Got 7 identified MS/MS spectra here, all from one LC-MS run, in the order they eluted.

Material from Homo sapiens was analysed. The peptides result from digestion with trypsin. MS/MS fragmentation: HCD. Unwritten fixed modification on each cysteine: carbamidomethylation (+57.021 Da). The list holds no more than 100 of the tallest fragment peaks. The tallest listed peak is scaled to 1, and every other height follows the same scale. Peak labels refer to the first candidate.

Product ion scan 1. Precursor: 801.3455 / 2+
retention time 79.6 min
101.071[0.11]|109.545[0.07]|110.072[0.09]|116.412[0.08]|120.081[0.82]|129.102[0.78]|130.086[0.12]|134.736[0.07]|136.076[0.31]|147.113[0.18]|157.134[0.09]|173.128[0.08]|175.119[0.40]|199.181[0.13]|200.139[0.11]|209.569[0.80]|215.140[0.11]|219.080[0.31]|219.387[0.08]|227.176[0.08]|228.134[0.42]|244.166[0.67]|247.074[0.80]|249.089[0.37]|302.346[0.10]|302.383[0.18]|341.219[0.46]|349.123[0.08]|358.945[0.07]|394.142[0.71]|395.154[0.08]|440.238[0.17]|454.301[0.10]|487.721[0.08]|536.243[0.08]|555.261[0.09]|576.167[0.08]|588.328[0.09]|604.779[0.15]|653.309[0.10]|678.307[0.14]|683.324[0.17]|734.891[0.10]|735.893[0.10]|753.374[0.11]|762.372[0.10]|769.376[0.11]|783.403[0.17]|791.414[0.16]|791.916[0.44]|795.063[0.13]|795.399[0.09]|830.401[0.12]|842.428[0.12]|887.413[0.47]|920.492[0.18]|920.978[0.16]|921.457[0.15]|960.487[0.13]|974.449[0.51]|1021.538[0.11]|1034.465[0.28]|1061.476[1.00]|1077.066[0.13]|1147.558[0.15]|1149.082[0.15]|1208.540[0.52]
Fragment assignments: 175.119 y1 +R, 440.238 y4 +AGH, 555.261 y5 +D, 683.324 y6 +Q, 830.401 y7 +F, 887.413 y8 +G, 974.449 y9 +S, 487.721 y9++, 1061.476 y10 +S, 1208.540 y11 +F, 604.779 y11++, 678.307 y12++ +F, 247.074 b2 +DM, 394.142 b3 +F, 219.080 a2, 101.071 immonium Q, 110.072 immonium H, 120.081 immonium F
Peptide candidates:
#1 DMFFSSGFQDAGHR	very strong

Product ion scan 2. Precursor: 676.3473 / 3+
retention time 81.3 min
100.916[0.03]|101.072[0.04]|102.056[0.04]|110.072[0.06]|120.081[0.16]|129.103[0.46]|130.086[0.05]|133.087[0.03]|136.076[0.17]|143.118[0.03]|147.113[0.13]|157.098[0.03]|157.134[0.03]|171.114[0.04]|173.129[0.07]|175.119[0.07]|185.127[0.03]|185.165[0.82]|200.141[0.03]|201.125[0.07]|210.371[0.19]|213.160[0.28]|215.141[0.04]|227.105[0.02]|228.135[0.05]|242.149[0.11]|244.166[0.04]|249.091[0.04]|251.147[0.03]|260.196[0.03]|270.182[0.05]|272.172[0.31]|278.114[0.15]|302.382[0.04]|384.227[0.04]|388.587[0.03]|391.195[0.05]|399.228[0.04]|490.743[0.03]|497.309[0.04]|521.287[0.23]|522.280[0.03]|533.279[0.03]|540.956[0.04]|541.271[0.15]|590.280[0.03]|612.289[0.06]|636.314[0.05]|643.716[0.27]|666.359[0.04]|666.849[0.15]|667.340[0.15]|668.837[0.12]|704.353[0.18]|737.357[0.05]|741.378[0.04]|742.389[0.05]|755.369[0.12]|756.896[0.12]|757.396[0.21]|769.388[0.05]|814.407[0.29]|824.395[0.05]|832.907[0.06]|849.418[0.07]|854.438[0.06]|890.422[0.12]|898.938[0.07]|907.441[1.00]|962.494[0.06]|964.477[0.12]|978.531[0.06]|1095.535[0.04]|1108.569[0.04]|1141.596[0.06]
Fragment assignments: 175.119 y1 +R, 521.287 y5, 636.314 y6 +D, 737.357 y7 +T, 978.531 y9 +KL, 1141.596 y10 +Y, 756.896 y14++, 814.407 y15++ +D, 907.441 y17++ +GE, 213.160 b2 +VI, 270.182 b3 +G, 399.228 b4 +E, 898.938 y17-NH3++, 185.165 a2, 143.118 IG-CO internal, 171.114 IG internal, 215.141 LT internal, 101.072 immonium Q, 102.056 immonium E, 120.081 immonium F, 136.076 immonium Y, 757.396 y14++ iso1
Peptide candidates:
#1 VIGEDGQSVYKLTDFGAAR isolated at M+1	strong

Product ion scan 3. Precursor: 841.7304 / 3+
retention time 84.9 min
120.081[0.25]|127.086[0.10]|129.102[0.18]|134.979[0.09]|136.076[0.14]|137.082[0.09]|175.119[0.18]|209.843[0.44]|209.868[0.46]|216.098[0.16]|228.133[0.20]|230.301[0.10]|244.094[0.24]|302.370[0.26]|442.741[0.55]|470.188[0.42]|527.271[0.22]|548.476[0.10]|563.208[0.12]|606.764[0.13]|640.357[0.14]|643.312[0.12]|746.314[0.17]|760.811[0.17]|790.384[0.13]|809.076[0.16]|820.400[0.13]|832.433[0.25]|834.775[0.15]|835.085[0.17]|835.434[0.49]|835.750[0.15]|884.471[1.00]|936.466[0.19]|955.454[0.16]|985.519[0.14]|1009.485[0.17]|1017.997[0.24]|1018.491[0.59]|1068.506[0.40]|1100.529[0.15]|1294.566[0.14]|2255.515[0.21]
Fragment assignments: 175.119 y1 +R, 527.271 y5, 640.357 y6 +L, 884.471 y8 +PF, 442.741 y8++, 985.519 y9 +T, 1100.529 y10 +D, 936.466 y16++, 1017.997 y17++ +Y, 1068.506 y18++ +T, 1009.485 y17-NH3++, 760.811 b12-H2O++, 120.081 immonium F, 136.076 immonium Y
Peptide candidates:
#1 (carb)-TDQTYCDRLVQDTPFLTGHGR	strong

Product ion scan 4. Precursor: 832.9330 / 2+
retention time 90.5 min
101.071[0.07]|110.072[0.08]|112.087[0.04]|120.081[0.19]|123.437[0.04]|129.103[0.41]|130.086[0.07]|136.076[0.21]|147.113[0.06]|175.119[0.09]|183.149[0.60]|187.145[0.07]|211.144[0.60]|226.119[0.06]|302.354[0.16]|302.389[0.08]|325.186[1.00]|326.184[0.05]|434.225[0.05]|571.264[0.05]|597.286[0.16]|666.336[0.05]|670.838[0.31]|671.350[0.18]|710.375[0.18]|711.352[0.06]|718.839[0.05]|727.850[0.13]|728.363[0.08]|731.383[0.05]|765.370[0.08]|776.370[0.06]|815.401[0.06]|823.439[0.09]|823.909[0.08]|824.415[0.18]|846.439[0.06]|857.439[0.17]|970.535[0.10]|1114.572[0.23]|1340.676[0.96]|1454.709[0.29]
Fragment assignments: 147.113 y1 +K, 434.225 y4 +GTE, 597.286 y5 +Y, 710.375 y6 +L, 857.439 y7 +F, 970.535 y8 +L, 1114.572 y10 +GS, 1340.676 y12 +PE, 670.838 y12++, 1454.709 y13 +N, 727.850 y13++, 211.144 b2 +PL, 325.186 b3 +N, 129.103 y1-H2O, 130.086 y1-NH3, 183.149 a2, 823.909 parent-H2O++, 824.415 parent-NH3++, 120.081 immonium F, 136.076 immonium Y
Peptide candidates:
#1 PLNPEGSLFLYGTEK	very strong

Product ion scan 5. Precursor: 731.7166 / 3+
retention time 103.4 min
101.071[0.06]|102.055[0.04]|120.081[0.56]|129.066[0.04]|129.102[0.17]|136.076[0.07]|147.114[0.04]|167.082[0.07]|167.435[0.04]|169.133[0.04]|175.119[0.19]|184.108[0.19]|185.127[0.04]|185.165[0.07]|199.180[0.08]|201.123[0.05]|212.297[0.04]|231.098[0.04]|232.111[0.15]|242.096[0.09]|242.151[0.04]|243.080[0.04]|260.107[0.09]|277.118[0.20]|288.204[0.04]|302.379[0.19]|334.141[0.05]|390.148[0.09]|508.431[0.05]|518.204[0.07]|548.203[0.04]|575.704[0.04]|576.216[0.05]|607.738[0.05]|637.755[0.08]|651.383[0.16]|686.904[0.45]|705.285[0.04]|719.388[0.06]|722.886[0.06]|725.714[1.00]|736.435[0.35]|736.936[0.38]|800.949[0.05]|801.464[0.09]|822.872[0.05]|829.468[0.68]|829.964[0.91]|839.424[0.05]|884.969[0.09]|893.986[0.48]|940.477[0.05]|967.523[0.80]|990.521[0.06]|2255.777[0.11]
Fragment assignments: 175.119 y1 +R, 651.383 y12++, 686.904 y13++ +A, 736.435 y14++ +V, 800.949 y15++ +E, 829.468 y16++ +G, 893.986 y17++ +E, 967.523 y18++ +F, 260.107 b2 +QM, 242.096 b2-H2O, 243.080 b2-NH3, 390.148 b3-NH3, 518.204 b4-H2O, 576.216 b5-NH3, 101.071 a1, 232.111 a2, 725.714 parent-H2O+++, 185.127 AL internal, 201.123 SL internal, 277.118 FE internal, 334.141 FEG internal, 102.055 immonium E, 120.081 immonium F, 736.936 y14++ iso1, 829.964 y16++ iso1
Peptide candidates:
#1 QMFEGEVASLEALRSTGLVR	strong

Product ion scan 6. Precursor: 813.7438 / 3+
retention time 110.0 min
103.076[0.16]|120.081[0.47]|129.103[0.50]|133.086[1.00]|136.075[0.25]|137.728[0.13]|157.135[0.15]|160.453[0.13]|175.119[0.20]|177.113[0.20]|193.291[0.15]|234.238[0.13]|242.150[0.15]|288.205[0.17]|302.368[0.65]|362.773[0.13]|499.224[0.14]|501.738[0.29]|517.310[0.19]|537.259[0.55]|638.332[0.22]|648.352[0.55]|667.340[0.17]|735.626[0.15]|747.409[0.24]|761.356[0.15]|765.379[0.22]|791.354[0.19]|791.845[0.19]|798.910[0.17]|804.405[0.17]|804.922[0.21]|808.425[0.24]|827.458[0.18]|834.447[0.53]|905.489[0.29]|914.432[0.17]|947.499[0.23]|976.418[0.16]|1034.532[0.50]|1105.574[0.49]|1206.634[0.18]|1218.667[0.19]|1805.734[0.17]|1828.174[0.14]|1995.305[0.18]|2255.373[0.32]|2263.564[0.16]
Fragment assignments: 175.119 y1 +R, 288.205 y2 +L, 517.310 y4 +TQ, 648.352 y5 +M, 747.409 y6 +V, 834.447 y7 +S, 905.489 y8 +A, 1034.532 y9 +E, 1105.574 y10 +A, 1218.667 y11 +L, 501.738 b9++, 537.259 b10++ +A, 667.340 b12++ +FL, 499.224 b4-NH3, 120.081 immonium F
Peptide candidates:
#1 CIKNDATAQAFLAEASVMTQLR isolated at M+1	strong

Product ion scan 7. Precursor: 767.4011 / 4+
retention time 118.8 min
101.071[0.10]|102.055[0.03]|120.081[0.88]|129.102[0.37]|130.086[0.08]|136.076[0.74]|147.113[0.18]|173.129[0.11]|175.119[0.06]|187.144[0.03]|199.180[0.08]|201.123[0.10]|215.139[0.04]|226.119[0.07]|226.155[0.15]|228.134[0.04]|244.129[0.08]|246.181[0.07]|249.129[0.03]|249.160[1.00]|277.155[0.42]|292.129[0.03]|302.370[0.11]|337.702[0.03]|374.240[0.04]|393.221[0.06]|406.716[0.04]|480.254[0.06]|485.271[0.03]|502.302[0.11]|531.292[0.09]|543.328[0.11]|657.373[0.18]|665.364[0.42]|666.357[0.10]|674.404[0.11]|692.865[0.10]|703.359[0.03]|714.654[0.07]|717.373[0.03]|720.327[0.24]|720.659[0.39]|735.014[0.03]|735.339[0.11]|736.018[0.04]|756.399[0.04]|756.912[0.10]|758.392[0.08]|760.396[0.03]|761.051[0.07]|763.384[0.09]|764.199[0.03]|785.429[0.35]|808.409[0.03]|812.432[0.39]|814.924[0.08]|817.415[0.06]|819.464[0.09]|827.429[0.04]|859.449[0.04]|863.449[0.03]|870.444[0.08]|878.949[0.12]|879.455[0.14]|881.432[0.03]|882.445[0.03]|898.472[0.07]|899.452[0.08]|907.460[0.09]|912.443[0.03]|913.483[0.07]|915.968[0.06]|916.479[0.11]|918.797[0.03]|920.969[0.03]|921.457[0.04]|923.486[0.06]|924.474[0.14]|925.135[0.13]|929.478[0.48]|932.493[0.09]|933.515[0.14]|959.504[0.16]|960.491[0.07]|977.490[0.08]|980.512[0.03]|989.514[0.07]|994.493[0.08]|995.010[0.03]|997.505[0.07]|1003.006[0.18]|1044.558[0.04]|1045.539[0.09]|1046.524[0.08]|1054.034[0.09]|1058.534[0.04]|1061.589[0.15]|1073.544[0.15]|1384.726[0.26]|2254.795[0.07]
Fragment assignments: 147.113 y1 +K, 246.181 y2 +V, 374.240 y3 +Q, 665.364 y5 +YQ, 812.432 y6 +F, 406.716 y6++, 959.504 y7 +F, 480.254 y7++, 1073.544 y8 +N, 1384.726 y11 +PTL, 692.865 y11++, 756.912 y12++ +K, 878.949 y14++ +ED, 929.478 y15++ +T, 1003.006 y16++ +F, 277.155 b2 +YL, 502.302 b4 +PK, 819.464 b7 +GFL, 933.515 b8 +N, 1061.589 b9 +Q, 531.292 b9++, 1054.034 b18++, 129.102 y1-H2O, 130.086 y1-NH3, 870.444 y14-NH3++, 920.969 y15-NH3++, 994.493 y16-NH3++, 1058.534 y17-NH3++, 485.271 b4-NH3, 916.479 b8-NH3, 1044.558 b9-NH3, 1045.539 b18-NH3++, 249.160 a2, 187.144 TL-CO internal, 215.139 TL internal, 226.155 PK internal, 228.134 LN internal, 244.129 DK internal, 292.129 YQ internal, 543.328 PKGFL internal, 657.373 PKGFLN internal, 101.071 immonium Q, 102.055 immonium E, 120.081 immonium F, 136.076 immonium Y, 879.455 y14++ iso1
Peptide candidates:
#1 YLPKGFLNQFTEDKPTLNFFYQQVK isolated at M+1	strong